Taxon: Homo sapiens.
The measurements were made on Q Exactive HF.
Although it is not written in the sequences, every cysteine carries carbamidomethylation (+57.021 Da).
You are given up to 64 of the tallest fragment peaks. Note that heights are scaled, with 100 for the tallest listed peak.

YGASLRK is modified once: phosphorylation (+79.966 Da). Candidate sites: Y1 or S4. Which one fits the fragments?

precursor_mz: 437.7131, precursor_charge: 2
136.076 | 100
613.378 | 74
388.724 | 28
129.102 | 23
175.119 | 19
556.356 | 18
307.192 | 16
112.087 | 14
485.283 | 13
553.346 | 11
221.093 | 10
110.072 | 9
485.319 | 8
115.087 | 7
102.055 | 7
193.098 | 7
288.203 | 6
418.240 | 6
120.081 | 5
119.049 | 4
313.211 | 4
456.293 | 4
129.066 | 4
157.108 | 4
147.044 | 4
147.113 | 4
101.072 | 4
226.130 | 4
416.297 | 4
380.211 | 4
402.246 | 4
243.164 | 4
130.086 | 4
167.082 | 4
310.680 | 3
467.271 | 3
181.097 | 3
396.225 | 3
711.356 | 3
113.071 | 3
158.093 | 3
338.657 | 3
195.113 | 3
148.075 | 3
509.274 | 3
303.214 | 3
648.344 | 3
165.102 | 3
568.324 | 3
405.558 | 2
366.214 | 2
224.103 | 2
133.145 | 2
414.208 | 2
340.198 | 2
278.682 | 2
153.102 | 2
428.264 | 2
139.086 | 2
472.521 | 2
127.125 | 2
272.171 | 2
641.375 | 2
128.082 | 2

There is a fit between b2 at 221.093 and y6 at 711.356 and S4, and none between b2 at 221.093 and y6 at 711.356 and Y1. Modification site S4, peptide YGAS[+79.9663]LRK.

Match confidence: almost certain
Interpreted peaks: immonium Y 136.08; y6-H3PO4 613.38; parent-H3PO4²⁺ 388.72; y1-H2O 129.10; y5-H3PO4 556.36; y6-H3PO4²⁺ 307.19; immonium R-NH3 112.09; b2 221.09; y4-H3PO4 485.32; a2 193.10; int(GA) 129.07; y1 147.11; int(GA-CO) 101.07; y3 416.30; y4-H3PO4²⁺ 243.16; y1-NH3 130.09; y6 711.36; y2 303.21; y5-H3PO4²⁺ 278.68